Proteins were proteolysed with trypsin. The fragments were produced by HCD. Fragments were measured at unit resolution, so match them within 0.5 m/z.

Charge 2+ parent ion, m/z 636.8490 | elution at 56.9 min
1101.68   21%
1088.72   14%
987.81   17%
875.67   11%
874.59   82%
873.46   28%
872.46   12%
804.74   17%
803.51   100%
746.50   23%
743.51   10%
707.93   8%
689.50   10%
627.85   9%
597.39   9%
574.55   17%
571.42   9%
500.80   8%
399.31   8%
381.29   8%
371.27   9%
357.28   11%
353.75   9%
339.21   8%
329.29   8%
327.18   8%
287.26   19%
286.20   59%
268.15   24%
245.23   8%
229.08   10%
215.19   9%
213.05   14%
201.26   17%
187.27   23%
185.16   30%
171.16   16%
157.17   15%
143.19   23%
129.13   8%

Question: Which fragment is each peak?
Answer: 574.55 is y5; 689.50 is y6; 746.50 is y7; 803.51 is y8; 874.59 is y9; 1088.72 is y11; 185.16 is b2; 286.20 is b3; 399.31 is b4; 329.29 is y3-H2O; 381.29 is b4-H2O; 157.17 is a2 or y1-H2O; 627.85 is precursor-H2O²⁺; 875.67 is y9 isotope

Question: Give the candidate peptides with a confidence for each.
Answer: ALTLAGGDLNTAR [very strong, 99%]

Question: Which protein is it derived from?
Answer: Chaperone protein ClpB (clpB, Q9RVI3), residues 47 to 59.

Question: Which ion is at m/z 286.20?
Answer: m/z 286.20 is due to b3, that is, the first 3 residues (ALT), charge 1+.

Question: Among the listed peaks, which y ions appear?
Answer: y5, y6, y7, y8, y9 and y11.

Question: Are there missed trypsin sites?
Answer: No, none.